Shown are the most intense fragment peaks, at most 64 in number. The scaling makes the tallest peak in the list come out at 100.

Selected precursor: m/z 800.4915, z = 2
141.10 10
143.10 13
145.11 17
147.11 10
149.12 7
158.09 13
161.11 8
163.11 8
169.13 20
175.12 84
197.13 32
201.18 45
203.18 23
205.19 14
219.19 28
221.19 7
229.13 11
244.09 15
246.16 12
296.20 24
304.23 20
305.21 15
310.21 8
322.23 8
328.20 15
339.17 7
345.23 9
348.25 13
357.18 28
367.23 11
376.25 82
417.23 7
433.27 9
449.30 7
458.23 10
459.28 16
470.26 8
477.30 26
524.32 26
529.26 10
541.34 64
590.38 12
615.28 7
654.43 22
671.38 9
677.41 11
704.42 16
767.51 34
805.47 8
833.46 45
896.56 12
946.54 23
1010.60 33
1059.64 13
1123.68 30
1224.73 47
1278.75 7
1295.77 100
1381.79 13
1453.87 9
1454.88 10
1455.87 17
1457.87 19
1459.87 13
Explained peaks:
y1 +R	175.12
y2 +A	246.16
y3 +V	345.23
y5 +PV	541.34
y6 +L	654.43
y7 +L	767.51
y8 +E	896.56
y9 +N	1010.60
y10 +L	1123.68
y11 +T	1224.73
b1 +[iTRAQ8plex]-A	376.25
b2 +T	477.30
b3 +L	590.38
b4 +N	704.42
b5 +E	833.46
b6 +L	946.54
b7 +L	1059.64
y1-NH3	158.09
y2-NH3	229.13
y3-NH3	328.20
y5-NH3	524.32
b2-H2O	459.28
a1	348.25
a2	449.30
a5	805.47
int PV-CO	169.13
int PV	197.13
int NE	244.09
int PVV	296.20
int LPV	310.21
int LNE-H2O	339.17
int LNE	357.18
int PVVA	367.23
int TLNE	458.23
int LNEL	470.26
Best candidate: [iTRAQ8plex]-ATLNELLPVVAR (confident)
Modifications: an iTRAQ 8-plex tag on the N-terminus; Calculated mass: 1598.9662 Da; Mass error: +1.4 ppm; Share of listed intensity explained: 64%; Bonds covered: 10 of 11; Protein: Exocyst complex component Sec3 C-terminal domain-containing protein (PHATRDRAFT_44465, B7FU75); Protein positions: 902-913; Precursor neutral mass: 1598.968 Da

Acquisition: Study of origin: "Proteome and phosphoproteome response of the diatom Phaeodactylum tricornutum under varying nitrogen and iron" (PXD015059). The sample comes from Phaeodactylum tricornutum. Recorded for this sample: material: cells. Protein digestion was performed with trypsin. Acquisition instrument: LTQ Orbitrap Velos.